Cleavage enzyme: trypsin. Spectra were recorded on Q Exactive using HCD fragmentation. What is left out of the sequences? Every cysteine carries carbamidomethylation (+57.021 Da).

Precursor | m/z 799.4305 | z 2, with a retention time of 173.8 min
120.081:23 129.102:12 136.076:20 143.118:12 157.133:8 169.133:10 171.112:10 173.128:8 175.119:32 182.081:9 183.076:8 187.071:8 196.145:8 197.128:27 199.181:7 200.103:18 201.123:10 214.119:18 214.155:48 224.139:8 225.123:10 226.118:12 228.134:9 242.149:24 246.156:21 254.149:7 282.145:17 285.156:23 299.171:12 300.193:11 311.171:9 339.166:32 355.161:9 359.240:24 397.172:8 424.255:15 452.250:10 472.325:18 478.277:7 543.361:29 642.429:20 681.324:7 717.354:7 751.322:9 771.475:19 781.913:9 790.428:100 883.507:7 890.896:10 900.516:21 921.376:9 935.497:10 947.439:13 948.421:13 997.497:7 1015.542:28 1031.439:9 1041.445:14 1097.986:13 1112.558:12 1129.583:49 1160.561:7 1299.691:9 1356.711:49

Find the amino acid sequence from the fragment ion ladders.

The precursor at m/z 799.4305, charge 2+, has a neutral mass of 1596.846 Da.

y series read C-terminus first; origin at water plus a proton (19.018):
y1 175.119: +156.101 = R
y2 246.156: +71.037 = A
y3 359.240: +113.084 = L/I
y4 472.325: +113.085 = L/I
y5 543.361: +71.036 = A
y6 642.429: +99.068 = V
y7 771.475: +129.046 = E
y8 900.516: +129.041 = E
y9 1015.542: +115.026 = D
y10 1129.583: +114.041 = N
y12 1299.691: +170.108 = a gap that may be A + V, or G + L/I (this step gives no order)
y13 1356.711: +57.020 = G
Final y -> MH+: 241.14 = a gap that may be L/I + Q (this step gives no order)

Here is the b series, read from the N-terminus and starting from a proton (1.007):
b2 242.149: +241.142 = a gap that may be L/I + Q (this step gives no order)
b3 299.171: +57.022 = G

What the steps support is (241.142 Da)G(170.108 Da)NDEEVALLAR; they leave the rest open. L = Leu or Ile.

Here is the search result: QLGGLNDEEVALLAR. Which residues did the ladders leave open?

Gap 241.142 -> QL (241.143)
Gap 170.108 -> GL (170.106)
Total: 1596.847 Da calculated, 1596.846 Da from the precursor.

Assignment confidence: high
What each peak is: 790.428 [parent-18^2], 1129.583 [y10], 1356.711 [y13], 214.155 [a2], 339.166 [b4-17], 175.119 [y1], 543.361 [y5], 1015.542 [y9], 359.240 [y3], 242.149 [b2], 285.156 [int(GLN)], 246.156 [y2], 900.516 [y8], 642.429 [y6], 771.475 [y7], 472.325 [y4], 282.145 [b3-17], 1112.558 [y10-17], 299.171 [b3], 143.118 [int(LG-28)], 225.123 [b2-17], 171.112 [int(LG)], 452.250 [b5-17], 228.134 [int(LN)], 1299.691 [y12], 224.139 [b2-18], 681.324 [b7-17]